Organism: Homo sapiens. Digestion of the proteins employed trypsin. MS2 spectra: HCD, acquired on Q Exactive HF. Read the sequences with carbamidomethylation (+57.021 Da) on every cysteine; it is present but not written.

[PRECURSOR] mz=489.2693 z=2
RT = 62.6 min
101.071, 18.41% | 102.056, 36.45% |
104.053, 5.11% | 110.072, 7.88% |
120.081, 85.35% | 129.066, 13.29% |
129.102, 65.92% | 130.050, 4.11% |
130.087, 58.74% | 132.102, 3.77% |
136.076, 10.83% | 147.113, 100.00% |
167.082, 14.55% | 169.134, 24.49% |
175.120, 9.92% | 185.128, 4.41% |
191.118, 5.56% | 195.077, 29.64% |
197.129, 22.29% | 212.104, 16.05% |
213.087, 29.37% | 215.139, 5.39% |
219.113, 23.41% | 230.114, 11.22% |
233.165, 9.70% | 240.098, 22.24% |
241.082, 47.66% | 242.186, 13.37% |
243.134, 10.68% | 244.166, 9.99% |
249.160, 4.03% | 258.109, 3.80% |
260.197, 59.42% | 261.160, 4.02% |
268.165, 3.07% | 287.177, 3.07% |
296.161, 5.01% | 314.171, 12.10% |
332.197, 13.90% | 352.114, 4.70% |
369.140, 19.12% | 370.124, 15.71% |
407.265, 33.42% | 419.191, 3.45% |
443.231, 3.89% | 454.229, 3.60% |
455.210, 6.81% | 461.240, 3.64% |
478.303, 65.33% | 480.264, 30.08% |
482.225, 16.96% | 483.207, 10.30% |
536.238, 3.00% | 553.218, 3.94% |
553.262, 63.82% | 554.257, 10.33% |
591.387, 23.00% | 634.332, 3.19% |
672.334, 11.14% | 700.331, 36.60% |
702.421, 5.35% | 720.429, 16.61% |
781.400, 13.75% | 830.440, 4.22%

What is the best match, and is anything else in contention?
QEEIAFLK
Probability correct: 99%
Alternatives: none close

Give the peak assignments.
147.11: y1 | 120.08: imm F | 129.10: y1-H2O | 478.30: y4 | 553.26: b5-H2O | 260.20: y2 | 130.09: y1-NH3 | 241.08: b2-NH3 | 700.33: b6-H2O | 102.06: imm E | 407.27: y3 | 480.26: precursor-H2O++ | 219.11: internal-AF | 591.39: y5 | 240.10: b2-H2O | 369.14: b3-H2O | 101.07: a1 | 482.23: b4-H2O | 720.43: y6 | 370.12: b3-NH3 | 332.20: internal-IAF | 242.19: y2-H2O | 314.17: internal-EIA | 230.11: a2 | 243.13: internal-EI | 483.21: b4-NH3 | 233.17: internal-FL-CO | 191.12: internal-AF-CO | 215.14: internal-EI-CO | 702.42: y6-H2O | 296.16: internal-EIA-H2O | 185.13: internal-IA | 261.16: internal-FL | 258.11: b2 | 461.24: internal-EIAF

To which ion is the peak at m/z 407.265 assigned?
That peak, m/z 407.265, is y3: the last 3 residues (FLK), charge 1+.

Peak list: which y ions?
y1, y2, y3, y4, y5 and y6.

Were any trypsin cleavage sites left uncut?
No.

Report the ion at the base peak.
The peak at m/z 147.113 belongs to y1, i.e. the last residue (K), charge 1+.